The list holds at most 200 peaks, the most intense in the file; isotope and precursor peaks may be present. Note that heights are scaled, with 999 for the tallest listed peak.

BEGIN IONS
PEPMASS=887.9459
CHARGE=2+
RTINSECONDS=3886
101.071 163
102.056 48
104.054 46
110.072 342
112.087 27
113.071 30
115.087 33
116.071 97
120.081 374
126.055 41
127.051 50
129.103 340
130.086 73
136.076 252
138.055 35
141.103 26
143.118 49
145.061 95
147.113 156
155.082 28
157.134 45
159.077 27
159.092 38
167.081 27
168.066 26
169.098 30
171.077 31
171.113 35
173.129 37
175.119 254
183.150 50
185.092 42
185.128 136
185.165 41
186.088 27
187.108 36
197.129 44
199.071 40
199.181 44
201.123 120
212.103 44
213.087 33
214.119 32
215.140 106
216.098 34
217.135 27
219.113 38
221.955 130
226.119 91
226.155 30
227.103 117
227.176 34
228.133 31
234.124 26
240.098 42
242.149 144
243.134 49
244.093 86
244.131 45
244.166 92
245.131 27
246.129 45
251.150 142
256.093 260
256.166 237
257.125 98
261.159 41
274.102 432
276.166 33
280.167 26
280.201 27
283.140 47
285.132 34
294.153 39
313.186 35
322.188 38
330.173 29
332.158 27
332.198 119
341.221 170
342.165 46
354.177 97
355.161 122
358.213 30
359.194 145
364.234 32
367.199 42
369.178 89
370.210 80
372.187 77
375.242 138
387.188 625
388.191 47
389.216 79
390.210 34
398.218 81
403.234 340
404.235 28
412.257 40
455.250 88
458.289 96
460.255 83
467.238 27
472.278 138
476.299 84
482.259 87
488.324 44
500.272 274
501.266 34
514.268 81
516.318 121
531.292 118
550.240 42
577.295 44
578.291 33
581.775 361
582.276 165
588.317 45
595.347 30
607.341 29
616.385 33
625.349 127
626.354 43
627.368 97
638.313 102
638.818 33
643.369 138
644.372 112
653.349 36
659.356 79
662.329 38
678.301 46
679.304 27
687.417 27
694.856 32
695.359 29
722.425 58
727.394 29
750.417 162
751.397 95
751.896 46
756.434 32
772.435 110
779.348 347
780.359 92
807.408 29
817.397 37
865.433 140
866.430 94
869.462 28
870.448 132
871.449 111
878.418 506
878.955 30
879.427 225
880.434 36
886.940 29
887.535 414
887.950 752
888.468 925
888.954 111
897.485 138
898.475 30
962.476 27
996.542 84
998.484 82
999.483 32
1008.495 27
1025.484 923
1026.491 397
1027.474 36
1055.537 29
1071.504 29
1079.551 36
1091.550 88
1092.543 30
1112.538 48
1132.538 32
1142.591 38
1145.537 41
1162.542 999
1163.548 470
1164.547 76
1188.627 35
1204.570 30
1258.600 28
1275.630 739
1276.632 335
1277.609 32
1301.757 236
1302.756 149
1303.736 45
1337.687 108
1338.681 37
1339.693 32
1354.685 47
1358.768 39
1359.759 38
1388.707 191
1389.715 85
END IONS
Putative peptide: GSELILHFVTQC(cam)NTR, 0.99
Modified residues: carbamidomethylation on C12
Formula: C76H123N23O24S
Monoisotopic mass: 1773.8832 Da
Error: -3.4 ppm
Backbone bonds with an ion: 13 of 14
Order taken from the database: G1-S2
Peak annotations:
Q immonium	101.071
E immonium	102.056
H immonium	110.072
R-NH3 immonium	112.087
F immonium	120.081
b2-H2O	127.051
b2	145.061
internal VT-CO	173.129
y1	175.119
internal LI-CO	199.181
internal VT	201.123
internal EL-CO	215.140
internal NT	216.098
internal LI	227.176
internal EL	243.134
internal LH	251.150
b3-H2O	256.093
b3	274.102
y2	276.166
a4	359.194
internal ILH	364.234
b4-H2O	369.178
b4	387.188
b4 iso1	388.191
y3	390.210
internal LHF	398.218
a5	472.278
b5-H2O	482.259
b5	500.272
y4	550.240
y9++	581.775
y9++ iso1	582.276
b6-H2O	595.347
y10++	638.313
y10++ iso1	638.818
y5	678.301
y5 iso1	679.304
y11++	694.856
y11++ iso1	695.359
a7	722.425
b7	750.417
y12++	751.397
y12++ iso1	751.896
y6	779.348
y13-NH3++	807.408
y7	878.418
y7 iso1	879.427
y7 iso2	880.434
prec++	887.950
b8	897.485
y8	1025.484
y8 iso1	1026.491
y9	1162.542
y9 iso1	1163.548
y9 iso2	1164.547
y10-NH3	1258.600
y10	1275.630
y10 iso1	1276.632
y11	1388.707
y11 iso1	1389.715

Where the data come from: Organism: Homo sapiens. The sample: material: liver tissue; method: LC-MS/MS, Q Exactive HF. Fragmented using HCD.